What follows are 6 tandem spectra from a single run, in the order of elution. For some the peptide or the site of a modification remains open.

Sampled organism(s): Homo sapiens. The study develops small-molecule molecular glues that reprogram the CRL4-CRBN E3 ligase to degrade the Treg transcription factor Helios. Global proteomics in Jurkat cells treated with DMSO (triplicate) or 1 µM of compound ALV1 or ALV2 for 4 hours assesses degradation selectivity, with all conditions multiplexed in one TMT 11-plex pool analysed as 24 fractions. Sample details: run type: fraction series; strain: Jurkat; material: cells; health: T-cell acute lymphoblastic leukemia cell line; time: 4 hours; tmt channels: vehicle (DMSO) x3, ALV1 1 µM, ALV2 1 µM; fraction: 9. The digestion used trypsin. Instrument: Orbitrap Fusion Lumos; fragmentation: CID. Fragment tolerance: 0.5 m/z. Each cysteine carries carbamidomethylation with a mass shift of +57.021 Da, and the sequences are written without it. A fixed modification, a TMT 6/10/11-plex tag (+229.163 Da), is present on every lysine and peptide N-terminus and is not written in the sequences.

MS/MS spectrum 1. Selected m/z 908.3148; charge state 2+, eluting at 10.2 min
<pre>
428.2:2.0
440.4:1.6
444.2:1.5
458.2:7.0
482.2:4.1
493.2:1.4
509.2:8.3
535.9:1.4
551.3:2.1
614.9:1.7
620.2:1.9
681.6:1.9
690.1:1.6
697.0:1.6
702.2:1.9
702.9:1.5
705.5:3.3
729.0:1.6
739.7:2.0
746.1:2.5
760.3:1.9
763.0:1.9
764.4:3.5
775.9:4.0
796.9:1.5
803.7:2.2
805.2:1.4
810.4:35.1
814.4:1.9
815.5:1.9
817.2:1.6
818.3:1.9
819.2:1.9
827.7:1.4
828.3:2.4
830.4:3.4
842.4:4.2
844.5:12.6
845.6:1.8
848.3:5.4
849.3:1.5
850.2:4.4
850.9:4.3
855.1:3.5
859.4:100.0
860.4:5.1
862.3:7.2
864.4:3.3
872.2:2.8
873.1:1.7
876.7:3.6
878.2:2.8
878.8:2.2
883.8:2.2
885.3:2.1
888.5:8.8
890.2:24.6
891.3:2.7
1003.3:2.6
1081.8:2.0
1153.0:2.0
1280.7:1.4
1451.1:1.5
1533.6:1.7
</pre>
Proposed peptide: unknown

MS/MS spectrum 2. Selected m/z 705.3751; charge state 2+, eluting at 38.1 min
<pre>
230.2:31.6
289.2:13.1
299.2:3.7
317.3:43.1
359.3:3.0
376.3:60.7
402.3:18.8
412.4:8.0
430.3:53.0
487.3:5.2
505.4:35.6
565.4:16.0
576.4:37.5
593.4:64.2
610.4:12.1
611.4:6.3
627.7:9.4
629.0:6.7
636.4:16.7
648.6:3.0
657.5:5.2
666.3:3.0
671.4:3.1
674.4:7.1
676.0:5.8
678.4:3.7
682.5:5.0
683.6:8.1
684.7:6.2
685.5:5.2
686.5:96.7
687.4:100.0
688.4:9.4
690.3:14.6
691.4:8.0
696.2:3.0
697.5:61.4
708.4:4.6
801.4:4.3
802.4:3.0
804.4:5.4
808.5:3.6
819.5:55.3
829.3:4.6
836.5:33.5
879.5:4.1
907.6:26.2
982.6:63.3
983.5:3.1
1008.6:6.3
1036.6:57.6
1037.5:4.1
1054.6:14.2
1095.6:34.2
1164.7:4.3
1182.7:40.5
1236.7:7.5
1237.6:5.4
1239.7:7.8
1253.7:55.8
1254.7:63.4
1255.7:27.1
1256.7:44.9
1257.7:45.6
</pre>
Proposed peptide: no confident match

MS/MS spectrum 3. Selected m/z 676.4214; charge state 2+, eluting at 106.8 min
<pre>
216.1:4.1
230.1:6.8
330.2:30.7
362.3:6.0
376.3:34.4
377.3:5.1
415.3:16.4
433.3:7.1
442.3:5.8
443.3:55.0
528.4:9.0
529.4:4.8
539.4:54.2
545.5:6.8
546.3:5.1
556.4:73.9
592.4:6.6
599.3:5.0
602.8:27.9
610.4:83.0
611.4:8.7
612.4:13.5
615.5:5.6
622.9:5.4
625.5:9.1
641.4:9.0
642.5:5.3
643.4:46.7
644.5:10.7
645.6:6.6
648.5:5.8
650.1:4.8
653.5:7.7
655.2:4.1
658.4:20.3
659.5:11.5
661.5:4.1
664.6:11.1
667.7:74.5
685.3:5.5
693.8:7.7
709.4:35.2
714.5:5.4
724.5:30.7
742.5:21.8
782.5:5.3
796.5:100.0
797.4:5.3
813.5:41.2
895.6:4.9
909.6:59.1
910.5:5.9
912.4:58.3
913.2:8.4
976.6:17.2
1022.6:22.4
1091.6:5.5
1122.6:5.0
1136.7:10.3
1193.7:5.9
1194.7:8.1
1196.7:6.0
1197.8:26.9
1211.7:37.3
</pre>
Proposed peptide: VQVSLYGK, 0.50 or LVNSGIYK, 0.20
Different peptides fit this precursor.
Fragment matches (first sequence): 796.5 (y5); 667.7 (p-H2O 2+); 556.4 (b3); 539.4 (b3-NH3); 643.4 (b4); 709.4 (y4); 376.3 (y1); 976.6 (b7); 415.3 (y2-H2O); 644.5 (b4 isotope); 625.5 (b4-H2O); 528.4 (a3); 433.3 (y2); 797.4 (y5 isotope); 377.3 (y1 isotope); 895.6 (y6)

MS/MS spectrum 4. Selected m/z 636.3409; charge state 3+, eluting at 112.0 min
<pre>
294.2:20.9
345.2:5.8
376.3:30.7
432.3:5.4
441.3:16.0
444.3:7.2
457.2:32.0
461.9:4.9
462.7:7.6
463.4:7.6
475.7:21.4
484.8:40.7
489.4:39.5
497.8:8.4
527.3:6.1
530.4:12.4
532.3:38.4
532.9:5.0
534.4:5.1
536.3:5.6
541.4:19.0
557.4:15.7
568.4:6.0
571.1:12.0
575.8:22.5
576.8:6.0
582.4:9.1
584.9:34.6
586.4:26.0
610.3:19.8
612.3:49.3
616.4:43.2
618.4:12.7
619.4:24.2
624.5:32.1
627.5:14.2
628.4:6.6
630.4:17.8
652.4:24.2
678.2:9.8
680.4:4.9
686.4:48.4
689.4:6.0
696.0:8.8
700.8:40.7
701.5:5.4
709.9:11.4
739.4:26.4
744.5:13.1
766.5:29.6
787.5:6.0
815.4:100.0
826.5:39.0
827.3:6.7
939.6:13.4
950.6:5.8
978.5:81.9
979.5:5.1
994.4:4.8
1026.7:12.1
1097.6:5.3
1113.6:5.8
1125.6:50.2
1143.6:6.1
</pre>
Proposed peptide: not identified

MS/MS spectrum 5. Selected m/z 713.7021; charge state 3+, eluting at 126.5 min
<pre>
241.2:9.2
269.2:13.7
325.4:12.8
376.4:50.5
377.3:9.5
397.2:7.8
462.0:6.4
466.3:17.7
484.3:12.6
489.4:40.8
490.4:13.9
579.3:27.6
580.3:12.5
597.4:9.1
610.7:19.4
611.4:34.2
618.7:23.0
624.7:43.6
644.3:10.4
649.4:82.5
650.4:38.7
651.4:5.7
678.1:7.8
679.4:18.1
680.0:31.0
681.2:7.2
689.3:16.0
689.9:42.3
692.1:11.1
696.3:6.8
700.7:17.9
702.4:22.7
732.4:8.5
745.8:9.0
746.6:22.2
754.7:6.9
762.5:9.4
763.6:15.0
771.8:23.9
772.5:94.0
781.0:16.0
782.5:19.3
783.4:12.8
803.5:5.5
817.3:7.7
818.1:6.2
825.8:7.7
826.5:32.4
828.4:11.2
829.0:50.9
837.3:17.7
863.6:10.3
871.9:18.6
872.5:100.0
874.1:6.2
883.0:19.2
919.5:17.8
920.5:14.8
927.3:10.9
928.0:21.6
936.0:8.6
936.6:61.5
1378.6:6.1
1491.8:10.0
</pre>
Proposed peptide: no peptide assigned

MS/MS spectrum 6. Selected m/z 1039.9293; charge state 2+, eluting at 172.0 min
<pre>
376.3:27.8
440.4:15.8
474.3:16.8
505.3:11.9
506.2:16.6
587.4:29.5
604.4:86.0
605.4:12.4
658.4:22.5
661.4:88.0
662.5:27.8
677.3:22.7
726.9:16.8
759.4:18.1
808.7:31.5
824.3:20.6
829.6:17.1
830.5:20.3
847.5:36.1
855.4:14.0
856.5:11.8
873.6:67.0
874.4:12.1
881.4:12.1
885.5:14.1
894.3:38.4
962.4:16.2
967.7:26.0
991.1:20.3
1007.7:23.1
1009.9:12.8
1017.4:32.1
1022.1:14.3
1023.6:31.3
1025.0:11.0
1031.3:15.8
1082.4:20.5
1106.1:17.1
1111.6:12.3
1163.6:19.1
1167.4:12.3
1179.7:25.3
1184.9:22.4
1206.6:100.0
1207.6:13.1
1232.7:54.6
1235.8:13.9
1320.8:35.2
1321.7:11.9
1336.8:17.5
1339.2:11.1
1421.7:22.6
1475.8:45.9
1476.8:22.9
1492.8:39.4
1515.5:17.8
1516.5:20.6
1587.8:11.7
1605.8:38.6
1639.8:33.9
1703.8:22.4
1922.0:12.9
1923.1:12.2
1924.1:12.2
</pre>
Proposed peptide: none found